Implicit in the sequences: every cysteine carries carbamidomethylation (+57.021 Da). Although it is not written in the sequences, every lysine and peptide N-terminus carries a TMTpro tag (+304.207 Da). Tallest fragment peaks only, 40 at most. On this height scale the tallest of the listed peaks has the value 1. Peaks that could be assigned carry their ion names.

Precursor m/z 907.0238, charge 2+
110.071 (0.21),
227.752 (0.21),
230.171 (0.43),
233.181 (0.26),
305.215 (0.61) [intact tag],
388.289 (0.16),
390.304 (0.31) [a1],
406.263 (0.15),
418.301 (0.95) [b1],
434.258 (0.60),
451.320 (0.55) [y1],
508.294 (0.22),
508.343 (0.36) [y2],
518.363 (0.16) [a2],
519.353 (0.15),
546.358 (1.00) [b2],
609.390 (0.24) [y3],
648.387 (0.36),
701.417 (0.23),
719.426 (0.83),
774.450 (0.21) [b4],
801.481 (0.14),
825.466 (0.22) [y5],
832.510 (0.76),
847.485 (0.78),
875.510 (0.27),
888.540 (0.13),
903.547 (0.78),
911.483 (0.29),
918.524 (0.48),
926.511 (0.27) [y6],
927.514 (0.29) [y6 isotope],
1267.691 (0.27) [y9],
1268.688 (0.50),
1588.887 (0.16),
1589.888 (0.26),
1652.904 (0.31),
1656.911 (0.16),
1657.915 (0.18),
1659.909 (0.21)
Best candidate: LQPMITSETGK [high, 99%]
Formula: C67[13C]14H139N15[15N]4O24S
Share of listed intensity explained: 37%
Backbone bonds with an ion: 8 of 10
Species: Homo sapiens
Precursor neutral mass: 1812.033 Da

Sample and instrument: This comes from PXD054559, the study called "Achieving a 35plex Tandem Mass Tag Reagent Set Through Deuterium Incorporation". Biological source: Homo sapiens. Sample details: material: cells. Proteolysis: trypsin. The method of fragmentation was HCD.